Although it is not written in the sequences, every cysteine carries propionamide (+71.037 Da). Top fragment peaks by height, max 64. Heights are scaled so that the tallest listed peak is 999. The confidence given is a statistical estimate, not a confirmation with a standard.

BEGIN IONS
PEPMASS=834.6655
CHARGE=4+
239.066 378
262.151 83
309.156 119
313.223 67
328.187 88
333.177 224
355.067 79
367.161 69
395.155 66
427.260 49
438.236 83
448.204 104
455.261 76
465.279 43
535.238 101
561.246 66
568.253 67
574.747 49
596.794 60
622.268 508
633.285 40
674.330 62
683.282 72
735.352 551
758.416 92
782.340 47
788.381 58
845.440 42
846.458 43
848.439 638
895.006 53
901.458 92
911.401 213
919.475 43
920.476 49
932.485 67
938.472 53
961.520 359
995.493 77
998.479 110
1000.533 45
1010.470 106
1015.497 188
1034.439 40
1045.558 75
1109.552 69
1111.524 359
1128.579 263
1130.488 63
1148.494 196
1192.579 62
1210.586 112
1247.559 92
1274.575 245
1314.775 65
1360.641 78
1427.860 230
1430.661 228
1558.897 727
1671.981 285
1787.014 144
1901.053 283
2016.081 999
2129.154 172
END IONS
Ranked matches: {"LGGLNPYWNIPDEYKNAN(+0.98)TNVIILSSN(+0.98)GEK": "30%", "LGGLNPYWNIPDEYKN(+0.98)ANTNVIILSSN(+0.98)GEK": "30%", "LGGLNPYWNIPDEYKNANTN(+0.98)VIILSSN(+0.98)GEK": "20%"}
Labelled peaks for the leading candidate:
y3 333.177
b5-NH3 438.236
y4 448.204
b5 455.261
y5 535.238
internal NPYW 561.246
y6 622.268
internal PDEYK 633.285
internal PYWNI 674.330
y7 735.352
y8 848.439
b8 901.458
y9 961.520
b9 1015.497
b10 1128.579

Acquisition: Biological source: Flavobacterium johnsoniae. Recorded for this sample: strain: CJ1827 (streptomycin-resistant derivative of ATCC 17061); material: cell lysate; medium: Casitone Yeast Extract (CYE); extract: anti-GFP co-immunoprecipitation after DSSO cross-linking. Peptides were generated by digestion with trypsin. The instrument used was Q Exactive Plus. Fragments with a clear isotope pattern were recalculated as singly charged ions.